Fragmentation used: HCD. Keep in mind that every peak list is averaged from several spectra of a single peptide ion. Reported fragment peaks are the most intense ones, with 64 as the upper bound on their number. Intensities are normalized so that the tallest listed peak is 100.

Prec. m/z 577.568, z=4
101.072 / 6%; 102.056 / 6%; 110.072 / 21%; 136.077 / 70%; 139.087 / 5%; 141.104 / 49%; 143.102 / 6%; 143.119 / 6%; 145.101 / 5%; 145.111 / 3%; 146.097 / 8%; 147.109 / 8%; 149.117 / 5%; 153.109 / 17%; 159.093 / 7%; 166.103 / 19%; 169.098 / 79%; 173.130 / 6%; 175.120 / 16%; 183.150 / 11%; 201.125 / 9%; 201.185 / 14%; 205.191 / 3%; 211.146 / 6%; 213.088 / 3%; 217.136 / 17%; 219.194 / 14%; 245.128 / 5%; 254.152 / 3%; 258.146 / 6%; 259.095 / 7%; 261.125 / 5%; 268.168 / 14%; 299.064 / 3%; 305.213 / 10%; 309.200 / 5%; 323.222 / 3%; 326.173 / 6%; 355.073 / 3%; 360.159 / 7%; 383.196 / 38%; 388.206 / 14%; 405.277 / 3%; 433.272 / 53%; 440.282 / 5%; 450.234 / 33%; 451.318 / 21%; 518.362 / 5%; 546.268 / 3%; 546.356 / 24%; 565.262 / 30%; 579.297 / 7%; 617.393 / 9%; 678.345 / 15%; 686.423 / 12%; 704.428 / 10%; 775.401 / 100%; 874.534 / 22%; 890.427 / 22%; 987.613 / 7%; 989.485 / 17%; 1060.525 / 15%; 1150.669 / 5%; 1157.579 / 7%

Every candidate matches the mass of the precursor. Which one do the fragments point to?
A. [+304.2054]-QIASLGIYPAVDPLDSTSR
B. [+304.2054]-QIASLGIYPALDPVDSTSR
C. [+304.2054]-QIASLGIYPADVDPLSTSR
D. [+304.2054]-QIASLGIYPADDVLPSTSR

The peptide is [+304.2054]-QIASLGIYPAVDPLDSTSR (A).

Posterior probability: 0.99
Ion assignments: 175.120 = y1, 450.234 = y4, 565.262 = y5, 678.345 = y6, 775.401 = y7, 388.206 = y7++, 890.427 = y8, 989.485 = y9, 1060.525 = y10, 1157.579 = y11, 579.297 = y11++, 433.272 = b1, 546.356 = b2, 617.393 = b3, 704.428 = b4, 874.534 = b6, 987.613 = b7, 1150.669 = b8, 245.128 = y2-NH3, 686.423 = b4-H2O, 405.277 = a1, 518.362 = a2, 141.104 = internal-PA-CO, 169.098 = internal-PA, 173.130 = internal-SL-CO, 183.150 = internal-PL-CO, 201.125 = internal-SL, 211.146 = internal-PL, 213.088 = internal-DP, 258.146 = internal-SLG, 261.125 = internal-YP, 268.168 = internal-PAV, 326.173 = internal-DPL, 383.196 = internal-PAVD, 101.072 = Q immonium, 136.077 = Y immonium, 305.213 = tag ion